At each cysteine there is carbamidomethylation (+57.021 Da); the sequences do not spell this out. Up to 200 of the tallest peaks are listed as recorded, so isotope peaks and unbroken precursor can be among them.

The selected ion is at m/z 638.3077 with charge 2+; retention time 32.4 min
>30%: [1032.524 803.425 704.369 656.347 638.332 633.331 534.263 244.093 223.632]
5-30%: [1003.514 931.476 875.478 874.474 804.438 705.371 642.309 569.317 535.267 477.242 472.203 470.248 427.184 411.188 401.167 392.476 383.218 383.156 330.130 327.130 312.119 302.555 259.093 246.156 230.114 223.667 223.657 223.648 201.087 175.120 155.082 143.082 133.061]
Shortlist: {"DQTQFSVSHAR": 0.99}
Precursor mass error: +0.4 ppm | Explained intensity: 31% | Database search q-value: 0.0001 | Residues whose order the peaks leave open: D1-Q2
Fragment matches:
mz,ion
803.425,y7
656.347,y6
1032.524,y9
244.093,b2
931.476,y8
175.120,y1
470.248,y4
569.317,y5
327.130,b3-H2O
246.156,y2
383.218,y3

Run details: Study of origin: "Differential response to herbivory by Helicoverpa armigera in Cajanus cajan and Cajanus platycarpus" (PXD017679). Sample source (organism): Cajanus cajan. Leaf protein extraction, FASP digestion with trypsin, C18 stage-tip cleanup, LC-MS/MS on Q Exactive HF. Experimental condition: material: leaf. Proteolysis: trypsin. Recorded on Q Exactive HF.